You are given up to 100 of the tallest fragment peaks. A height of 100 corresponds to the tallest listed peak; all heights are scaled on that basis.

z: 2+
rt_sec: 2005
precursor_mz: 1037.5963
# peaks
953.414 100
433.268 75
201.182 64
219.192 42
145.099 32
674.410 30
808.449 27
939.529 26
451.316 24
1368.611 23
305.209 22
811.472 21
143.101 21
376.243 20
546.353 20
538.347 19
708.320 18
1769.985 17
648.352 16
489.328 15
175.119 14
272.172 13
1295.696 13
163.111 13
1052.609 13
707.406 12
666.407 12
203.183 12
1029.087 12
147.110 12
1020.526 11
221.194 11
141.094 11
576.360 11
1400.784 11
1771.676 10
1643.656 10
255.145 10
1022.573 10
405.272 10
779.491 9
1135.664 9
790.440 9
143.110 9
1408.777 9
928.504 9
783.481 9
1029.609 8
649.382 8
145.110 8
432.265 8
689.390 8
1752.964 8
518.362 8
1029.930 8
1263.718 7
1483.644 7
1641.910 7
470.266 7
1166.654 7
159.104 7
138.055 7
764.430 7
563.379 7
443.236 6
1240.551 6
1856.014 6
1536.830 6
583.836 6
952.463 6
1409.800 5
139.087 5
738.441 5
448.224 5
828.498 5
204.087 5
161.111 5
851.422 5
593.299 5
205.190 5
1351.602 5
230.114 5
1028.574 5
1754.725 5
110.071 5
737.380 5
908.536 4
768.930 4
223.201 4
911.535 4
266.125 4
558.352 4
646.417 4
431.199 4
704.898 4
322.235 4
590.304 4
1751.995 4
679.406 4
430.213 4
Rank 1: (itraq8)-QLQHQINEIQSK(itraq8), 99%
Modified residues: an iTRAQ 8-plex tag on the N-terminus and an iTRAQ 8-plex tag on K12; Chemical formula: C76[13C]14H152N26[15N]2O27; Bonds covered: 11 of 11; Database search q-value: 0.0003; Residues the ladder does not order: none
Fragment ions: [(433.268, "b1"), (674.410, "b3"), (939.529, "b5"), (451.316, "y1"), (305.209, "intact tag"), (811.472, "b4"), (546.353, "b2"), (538.347, "y2"), (648.352, "b8^2"), (1295.696, "b8"), (1052.609, "b6"), (666.407, "y3"), (1029.087, "prec-17^2"), (1400.784, "y9"), (1022.573, "y6"), (405.272, "a1"), (779.491, "y4"), (1135.664, "y7"), (1408.777, "b9"), (649.382, "y3-17"), (518.362, "a2"), (1263.718, "y8"), (1641.910, "y11"), (1166.654, "b7"), (1536.830, "b10"), (583.836, "b7^2"), (110.071, "immonium H"), (908.536, "y5"), (768.930, "b10^2"), (911.535, "a5"), (646.417, "a3"), (704.898, "b9^2")]
Likely also present: (itraq8)-QC(cam)NQC(cam)QTNFFGNPR, 2+, precursor 1037.98. Ions: y1 175.119, y2 272.172, y4 443.236, y5 590.304, b2 593.299, y8 952.463, y10 1240.551, y11 1368.611

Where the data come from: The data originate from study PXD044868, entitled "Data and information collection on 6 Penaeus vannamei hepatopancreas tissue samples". The sample was sourced from Penaeus vannamei. Experimental condition: material: hepatopancreas; treatment: white spot syndrome virus infection; time: 12 h post infection. The protein sample was treated with trypsin for digestion. The instrument used was Q Exactive HF.